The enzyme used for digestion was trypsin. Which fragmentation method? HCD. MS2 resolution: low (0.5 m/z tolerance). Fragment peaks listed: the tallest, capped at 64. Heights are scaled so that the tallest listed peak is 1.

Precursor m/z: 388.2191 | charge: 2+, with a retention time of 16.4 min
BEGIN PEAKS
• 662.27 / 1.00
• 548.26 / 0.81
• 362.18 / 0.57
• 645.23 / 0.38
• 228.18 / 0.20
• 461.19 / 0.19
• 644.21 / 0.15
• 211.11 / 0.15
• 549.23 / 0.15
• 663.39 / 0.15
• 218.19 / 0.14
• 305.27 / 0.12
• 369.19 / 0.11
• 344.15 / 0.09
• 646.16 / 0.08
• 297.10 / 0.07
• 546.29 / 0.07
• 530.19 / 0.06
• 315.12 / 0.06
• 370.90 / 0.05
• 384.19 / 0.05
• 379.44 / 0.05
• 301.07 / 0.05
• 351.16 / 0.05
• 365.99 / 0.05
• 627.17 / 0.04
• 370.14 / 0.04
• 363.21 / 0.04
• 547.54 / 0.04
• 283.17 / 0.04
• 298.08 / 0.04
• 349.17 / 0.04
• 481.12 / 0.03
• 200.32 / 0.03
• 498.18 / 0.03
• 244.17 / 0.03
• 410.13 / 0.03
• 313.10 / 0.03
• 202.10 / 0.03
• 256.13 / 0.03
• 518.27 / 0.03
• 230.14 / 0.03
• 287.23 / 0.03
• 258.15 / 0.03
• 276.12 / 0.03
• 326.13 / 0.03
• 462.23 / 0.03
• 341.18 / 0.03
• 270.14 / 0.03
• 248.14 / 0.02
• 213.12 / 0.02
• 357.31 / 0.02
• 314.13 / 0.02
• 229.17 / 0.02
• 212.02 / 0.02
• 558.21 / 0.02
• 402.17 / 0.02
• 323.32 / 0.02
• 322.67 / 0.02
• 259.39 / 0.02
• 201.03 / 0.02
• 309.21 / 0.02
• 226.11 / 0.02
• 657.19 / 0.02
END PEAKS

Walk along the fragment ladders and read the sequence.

A precursor at m/z 388.2191 with charge 2+ means a neutral mass of 774.424 Da.

y series, read from the C-terminus, beginning at water plus a proton (19.018):
y2 218.19: +199.17 = maybe A + K/Q; order not shown
y3 305.27: +87.08 = S
y4 362.18: +56.91 = G
y5 461.19: +99.01 = V
y6 548.26: +87.07 = S
y7 662.27: +114.01 = N
Subtract the last y ion from the whole peptide (MH+): 113.16 = L/I

Stepping through the b ions from the N-terminus, beginning from a proton (1.007):
b2 228.18: +227.17 = maybe A + R, or K/Q + V, or L/I + N; order not shown
b3 315.12: +86.94 = S
b ion 558.21: +243.09 = maybe D + K/Q, or E + N, or G + W, or R + S; order not shown
End of the b ladder to MH+ - H2O: 199.21 = maybe A + K/Q; order not shown

Partial sequence: LNSVGS[199.17 Da]. Mass does not tell L from I, so L stands for either.

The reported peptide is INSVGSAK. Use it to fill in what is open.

- AK: calculated 199.132, observed 199.17
The whole peptide comes to 774.424 Da, against 774.424 measured.

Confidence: almost certain
Assigned peaks:
218.19,y2 +AK
305.27,y3 +S
362.18,y4 +G
461.19,y5 +V
548.26,y6 +S
662.27,y7 +N
228.18,b2 +IN
315.12,b3 +S
558.21,b6 +VGS
344.15,y4-H2O
644.21,y7-H2O
211.11,b2-NH3
297.10,b3-H2O
363.21,y4 13C
462.23,y5 13C
549.23,y6 13C
663.39,y7 13C